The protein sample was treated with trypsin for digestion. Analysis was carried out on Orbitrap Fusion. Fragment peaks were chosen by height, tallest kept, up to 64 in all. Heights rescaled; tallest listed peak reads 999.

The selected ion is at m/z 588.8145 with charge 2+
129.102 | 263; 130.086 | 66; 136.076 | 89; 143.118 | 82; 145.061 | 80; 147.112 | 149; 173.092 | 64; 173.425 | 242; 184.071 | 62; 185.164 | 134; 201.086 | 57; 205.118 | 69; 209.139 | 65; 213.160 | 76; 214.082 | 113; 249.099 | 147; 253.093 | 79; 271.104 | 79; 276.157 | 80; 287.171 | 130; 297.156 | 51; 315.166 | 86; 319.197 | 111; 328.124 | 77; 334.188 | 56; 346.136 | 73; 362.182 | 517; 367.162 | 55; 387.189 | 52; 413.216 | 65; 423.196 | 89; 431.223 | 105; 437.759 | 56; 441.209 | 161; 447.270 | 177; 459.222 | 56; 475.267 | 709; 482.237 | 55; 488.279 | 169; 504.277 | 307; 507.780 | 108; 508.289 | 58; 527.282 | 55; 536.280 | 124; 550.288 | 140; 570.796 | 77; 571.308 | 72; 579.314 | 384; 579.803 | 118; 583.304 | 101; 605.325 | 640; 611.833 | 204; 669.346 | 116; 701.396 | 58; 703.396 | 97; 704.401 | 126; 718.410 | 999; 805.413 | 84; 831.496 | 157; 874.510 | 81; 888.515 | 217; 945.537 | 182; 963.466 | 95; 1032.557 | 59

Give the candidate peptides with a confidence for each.
GSSGGILTGQTAK 99%

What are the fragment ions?
  129.102 y1-H2O
  130.086 y1-NH3
  145.061 b2
  147.112 y1
  173.092 internal-TA
  214.082 b3-H2O
  271.104 b4-H2O
  315.166 internal-SGGI
  319.197 y3
  328.124 b5-H2O
  346.136 b5
  431.223 a6
  441.209 b6-H2O
  459.222 b6
  504.277 y5
  507.780 y11-H2O++
  579.803 precursor-H2O++
  605.325 y6
  718.410 y7
  831.496 y8
  888.515 y9
  945.537 y10

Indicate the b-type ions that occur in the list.
b2, b5 and b6.

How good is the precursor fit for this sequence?
m/z (calc) = 588.8146; error = -0.1 ppm.